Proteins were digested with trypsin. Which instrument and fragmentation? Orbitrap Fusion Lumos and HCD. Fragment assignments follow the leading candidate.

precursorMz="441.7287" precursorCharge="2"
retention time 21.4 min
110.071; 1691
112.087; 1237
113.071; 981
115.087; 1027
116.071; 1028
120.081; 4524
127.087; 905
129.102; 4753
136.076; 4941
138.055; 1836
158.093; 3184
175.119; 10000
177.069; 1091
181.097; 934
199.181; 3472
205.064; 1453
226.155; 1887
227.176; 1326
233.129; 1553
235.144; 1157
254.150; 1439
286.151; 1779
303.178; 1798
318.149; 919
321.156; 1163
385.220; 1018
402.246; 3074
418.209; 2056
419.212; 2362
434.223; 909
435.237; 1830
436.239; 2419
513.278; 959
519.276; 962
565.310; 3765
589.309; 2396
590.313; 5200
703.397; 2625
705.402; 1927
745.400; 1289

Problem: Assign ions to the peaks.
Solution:
| m/z | ion |
|---|---|
| 112.087 | immonium R-17 |
| 136.076 | immonium Y |
| 158.093 | y1-17 |
| 175.119 | y1 |
| 177.069 | a2 |
| 205.064 | b2 |
| 254.150 | b3-64 |
| 286.151 | y3-17 |
| 303.178 | y3 |
| 318.149 | b3 |
| 385.220 | y4-17 |
| 402.246 | y4 |
| 565.310 | y5 |

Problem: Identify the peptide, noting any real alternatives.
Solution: M[+15.9949]GLYVGAR, 99%

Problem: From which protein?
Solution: ATP-dependent 6-phosphofructokinase (O3P69_000522, A0AAW0UUZ1), residues 228 to 235 (other genes whose proteins hold it: 1).

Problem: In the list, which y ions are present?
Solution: y1, y3, y4 and y5.

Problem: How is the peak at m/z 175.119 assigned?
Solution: m/z 175.119 represents y1, namely the last residue (R), charge 1+.

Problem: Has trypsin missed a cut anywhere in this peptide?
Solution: No.